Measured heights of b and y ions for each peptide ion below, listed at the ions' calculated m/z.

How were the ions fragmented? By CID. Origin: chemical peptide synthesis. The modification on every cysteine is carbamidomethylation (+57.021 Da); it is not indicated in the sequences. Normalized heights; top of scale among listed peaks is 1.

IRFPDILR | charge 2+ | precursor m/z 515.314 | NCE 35
(855.509,0.230) "b7"
(760.435,0.300) "y6"
(742.425,0.150) "b6"
(629.341,1.000) "b5"
(613.367,0.160) "y5"
(458.772,0.040) "y7++"
(417.261,0.040) "b3"
(401.287,0.950) "y3"
(380.721,0.020) "y6++"
(371.716,0.020) "b6++"
(288.203,0.020) "y2"
(270.192,0.100) "b2"
(175.119,0.130) "y1"

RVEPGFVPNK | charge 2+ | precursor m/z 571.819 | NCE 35
(996.526,0.060) "b9"
(882.483,0.020) "b8"
(785.430,1.000) "b7"
(758.420,0.150) "y7"
(686.362,0.120) "b6"
(604.345,0.010) "y5"
(539.294,0.040) "b5"
(457.277,0.050) "y4"
(385.219,0.100) "b3"
(358.208,0.460) "y3"
(261.156,0.030) "y2"
(256.177,0.010) "b2"

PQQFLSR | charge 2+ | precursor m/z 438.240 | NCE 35
(778.421,0.150) "y6"
(701.362,0.010) "b6"
(650.362,1.000) "y5"
(614.330,0.030) "b5"
(522.303,0.300) "y4"
(501.246,0.040) "b4"
(389.714,0.050) "y6++"
(375.235,0.090) "y3"
(354.177,0.140) "b3"
(262.151,0.100) "y2"
(226.119,0.350) "b2"
(175.119,0.020) "y1"

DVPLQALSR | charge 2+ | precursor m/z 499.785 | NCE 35
(784.468,0.160) "y7"
(737.419,0.020) "b7"
(624.335,0.010) "b6"
(574.331,0.020) "y5"
(553.298,0.030) "b5"
(446.272,0.030) "y4"
(392.737,1.000) "y7++"
(375.235,0.010) "y3"
(262.151,0.030) "y2"
(215.103,0.040) "b2"

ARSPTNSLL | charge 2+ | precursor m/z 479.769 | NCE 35
(827.437,0.200) "b8"
(731.393,0.040) "y7"
(714.353,0.130) "b7"
(644.361,0.010) "y6"
(627.321,0.040) "b6"
(513.278,0.020) "b5"
(414.222,1.000) "b8++"
(357.680,0.040) "b7++"
(332.218,0.020) "y3"
(315.178,0.020) "b3"
(245.186,0.040) "y2"
(228.146,0.020) "b2"

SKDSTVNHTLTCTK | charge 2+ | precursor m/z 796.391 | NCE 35
(1376.647,0.227) "y12"
(1344.621,0.091) "b12"
(1261.620,0.364) "y11"
(1184.591,0.227) "b11"
(1174.589,0.136) "y10"
(1083.543,0.545) "b10"
(1073.541,0.273) "y9"
(974.472,0.955) "y8"
(970.459,0.273) "b9"
(869.411,0.318) "b8"
(860.429,0.409) "y7"
(732.352,0.500) "b7"
(723.371,1.000) "y6"
(688.827,0.909) "y12++"
(631.314,0.318) "y11++"
(622.323,0.318) "y5"
(618.309,0.273) "b6"
(537.274,0.091) "y9++"
(509.239,0.545) "y4"
(485.733,0.045) "b9++"
(430.718,0.045) "y7++"
(408.191,0.136) "y3"
(331.161,0.227) "b3"
(248.160,0.045) "y2"

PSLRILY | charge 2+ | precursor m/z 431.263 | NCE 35
(764.466,0.523) "y6"
(680.445,0.705) "b6"
(677.434,0.432) "y5"
(567.361,0.273) "b5"
(564.350,0.114) "y4"
(454.277,0.136) "b4"
(408.249,0.057) "y3"
(340.726,1.000) "b6++"
(295.165,0.102) "y2"
(284.184,0.182) "b5++"
(227.642,0.080) "b4++"
(185.092,0.114) "b2"
(182.081,0.307) "y1"

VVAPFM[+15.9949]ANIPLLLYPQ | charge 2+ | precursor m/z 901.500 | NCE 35
(1558.870,1.000) "b14"
(1532.818,0.010) "y13"
(1395.807,0.480) "b13"
(1282.723,0.110) "b12"
(1169.639,0.080) "b11"
(1141.662,0.020) "y10"
(1070.625,0.010) "y9"
(959.502,0.450) "b9"
(956.582,0.020) "y8"
(846.418,0.040) "b8"
(843.497,0.590) "y7"
(746.445,0.030) "y6"
(732.375,0.020) "b7"
(661.338,0.020) "b6"
(633.361,0.060) "y5"
(520.277,0.050) "y4"
(407.193,0.360) "y3"

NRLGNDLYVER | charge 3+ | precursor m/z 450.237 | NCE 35
(783.411,0.110) "b7"
(679.377,0.030) "y5"
(670.327,0.140) "b6"
(617.831,0.010) "y10++"
(587.796,0.010) "b10++"
(566.293,1.000) "y4"
(555.300,0.010) "b5"
(539.780,0.030) "y9++"
(523.275,0.080) "b9++"
(473.741,0.220) "b8++"
(441.257,0.040) "b4"
(403.230,0.420) "y3"
(397.706,0.020) "y6++"
(392.209,0.450) "b7++"
(384.235,0.690) "b3"
(340.192,0.040) "y5++"
(335.667,0.070) "b6++"
(304.162,0.090) "y2"
(283.650,0.140) "y4++"
(271.151,0.020) "b2"
(202.119,0.020) "y3++"
(136.079,0.010) "b2++"

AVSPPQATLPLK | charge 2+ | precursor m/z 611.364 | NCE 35
(1075.615,0.020) "b11"
(1051.615,0.120) "y10"
(964.583,0.120) "y9"
(867.530,0.040) "y8"
(865.478,0.070) "b9"
(752.394,0.020) "b8"
(580.309,0.020) "b6"
(575.845,0.010) "y11++"
(571.381,0.020) "y5"
(526.311,1.000) "y10++"
(482.795,0.820) "y9++"
(470.334,0.030) "y4"
(434.269,0.020) "y8++"
(357.250,0.070) "y3"
(258.145,0.030) "b3"

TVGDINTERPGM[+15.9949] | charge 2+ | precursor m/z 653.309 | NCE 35
(1105.494,0.633) "y10"
(1048.473,0.067) "y9"
(986.490,1.000) "b9"
(933.446,0.217) "y8"
(830.389,0.150) "b8"
(820.362,0.900) "y7"
(706.319,0.300) "y6"
(701.346,0.083) "b7"
(605.271,0.317) "y5"
(602.785,0.167) "y11++"
(600.299,0.183) "b6"
(570.786,0.100) "b11++"
(553.251,0.417) "y10++"
(542.275,0.067) "b10++"
(493.749,0.033) "b9++"
(486.256,0.200) "b5"
(476.229,0.467) "y4"
(467.227,0.017) "y8++"
(410.685,0.033) "y7++"
(373.172,0.133) "b4"
(353.663,0.067) "y6++"
(320.127,0.700) "y3"
(258.145,0.050) "b3"
(223.075,0.050) "y2"
(201.123,0.067) "b2"

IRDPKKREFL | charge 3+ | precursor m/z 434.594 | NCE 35
(692.409,0.057) "y5"
(459.282,0.477) "y7++"
(410.756,0.011) "y6++"
(385.219,1.000) "b3"